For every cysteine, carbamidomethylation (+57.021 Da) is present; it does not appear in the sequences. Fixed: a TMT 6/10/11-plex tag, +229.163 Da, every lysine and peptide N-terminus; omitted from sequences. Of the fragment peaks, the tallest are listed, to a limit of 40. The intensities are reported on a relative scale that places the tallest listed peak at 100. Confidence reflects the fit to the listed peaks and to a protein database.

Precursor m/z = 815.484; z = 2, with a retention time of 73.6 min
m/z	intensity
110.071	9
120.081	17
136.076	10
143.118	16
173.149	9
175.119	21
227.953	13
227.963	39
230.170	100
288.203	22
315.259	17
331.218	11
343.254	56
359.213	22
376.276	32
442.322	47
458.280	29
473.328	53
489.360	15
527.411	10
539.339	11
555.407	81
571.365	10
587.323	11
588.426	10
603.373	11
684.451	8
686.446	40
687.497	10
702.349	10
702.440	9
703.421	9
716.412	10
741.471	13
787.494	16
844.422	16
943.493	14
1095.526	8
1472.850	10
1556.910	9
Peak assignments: 376.276 (y1); 473.328 (y2); 703.421 (y4); 359.213 (b1); 458.280 (b2); 571.365 (b3); 684.451 (b4); 741.471 (b5); 331.218 (a1); 230.170 (tag ion)
Putative IDs:
* EVILGWTEPK - 0.99
Formula: C71[13C]8H126N14[15N]2O20 | Theoretical neutral mass: 1628.9543 Da | Bonds covered: 8 of 9 | Observed mass: 1628.953 Da

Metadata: The sample was prepared from Drosophila melanogaster. Experimental condition: material: embryos; time: 18-24 h after egg laying; extract: anti-HA immunoprecipitation; mixed conditions: BRWD3-HA IP and Oregon-R control IP, 3 replicates each. Protease used: trypsin. Which instrument and fragmentation? Orbitrap Fusion and HCD.